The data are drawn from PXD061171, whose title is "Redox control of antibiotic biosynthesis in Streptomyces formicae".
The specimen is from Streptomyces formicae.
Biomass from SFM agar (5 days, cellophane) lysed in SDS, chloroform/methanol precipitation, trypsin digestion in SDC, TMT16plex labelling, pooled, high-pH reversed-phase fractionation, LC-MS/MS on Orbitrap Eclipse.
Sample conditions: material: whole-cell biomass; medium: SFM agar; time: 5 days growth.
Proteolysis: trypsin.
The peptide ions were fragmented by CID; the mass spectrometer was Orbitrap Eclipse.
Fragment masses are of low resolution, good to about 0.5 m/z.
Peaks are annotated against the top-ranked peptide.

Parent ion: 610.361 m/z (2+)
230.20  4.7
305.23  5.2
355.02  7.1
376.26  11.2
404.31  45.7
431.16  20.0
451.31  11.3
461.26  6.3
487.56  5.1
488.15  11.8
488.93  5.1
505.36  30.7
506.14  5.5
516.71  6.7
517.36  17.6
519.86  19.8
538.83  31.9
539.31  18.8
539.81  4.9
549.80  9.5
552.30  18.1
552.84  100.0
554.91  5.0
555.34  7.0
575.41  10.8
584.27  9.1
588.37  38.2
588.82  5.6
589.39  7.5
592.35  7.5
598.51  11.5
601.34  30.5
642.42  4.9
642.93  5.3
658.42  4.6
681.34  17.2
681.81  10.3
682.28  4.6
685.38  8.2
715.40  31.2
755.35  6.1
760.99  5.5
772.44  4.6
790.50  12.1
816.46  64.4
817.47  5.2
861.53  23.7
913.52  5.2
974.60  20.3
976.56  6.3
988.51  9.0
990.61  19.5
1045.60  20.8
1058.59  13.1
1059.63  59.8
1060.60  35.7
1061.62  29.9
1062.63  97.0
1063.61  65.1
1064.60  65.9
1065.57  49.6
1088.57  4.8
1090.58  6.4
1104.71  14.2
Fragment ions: a1 = 376.26; b1 = 404.31; b2 = 505.36; b3-H2O = 584.27; precursor-H2O^2+ = 601.34; b4-NH3 = 642.42; y7 = 715.40; b5-H2O = 772.44; b5 = 790.50; y8 = 816.46; y8 isotope = 817.47; b6 = 861.53; b7 = 974.60; b8 = 1045.60
Call: (+304.21)-VTPGMALAR - 99%
Chemical formula: C47[13C]7H95N13[15N]2O14S
Protein match: Aldehyde dehydrogenase (KY5_2591, A0A291Q7D2)
Location: 398-406
Organism: Streptomyces formicae
Measured neutral mass: 1218.707 Da
Stretches of unproven order: P3-M5